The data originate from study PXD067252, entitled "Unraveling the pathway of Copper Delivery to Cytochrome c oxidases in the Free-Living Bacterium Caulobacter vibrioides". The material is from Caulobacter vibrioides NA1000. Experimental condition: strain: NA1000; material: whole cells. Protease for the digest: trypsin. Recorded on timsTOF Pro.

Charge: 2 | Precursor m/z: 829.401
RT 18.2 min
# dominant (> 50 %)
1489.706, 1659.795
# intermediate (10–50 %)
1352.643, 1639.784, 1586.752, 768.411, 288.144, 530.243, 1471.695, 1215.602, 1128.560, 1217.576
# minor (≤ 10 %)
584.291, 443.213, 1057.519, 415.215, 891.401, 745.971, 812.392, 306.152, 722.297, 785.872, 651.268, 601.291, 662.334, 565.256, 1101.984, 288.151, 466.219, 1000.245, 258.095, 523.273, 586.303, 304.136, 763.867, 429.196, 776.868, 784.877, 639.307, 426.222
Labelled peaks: y4 at 426.222, y6 +TG at 584.291, y8 +AL at 768.411, y11 +SMA at 1057.519, y12 +A at 1128.560, y13 +S at 1215.602, y14 +H at 1352.643, y15 +H at 1489.706, y16 +P at 1586.752, b3 +APH at 306.152, b4 +H at 443.213, b5 +S at 530.243, b6 +A at 601.291, y5-NH3 at 466.219, y15-H2O at 1471.695, y16-H2O^2+ at 784.877, b3-H2O at 288.144
Ranked matches:
1. APHHSASMAALTGGGHR | 0.99
Intensity explained: 62%
Order not shown by the fragments: S7-A9, A10-L11, T12-G13, G14-R17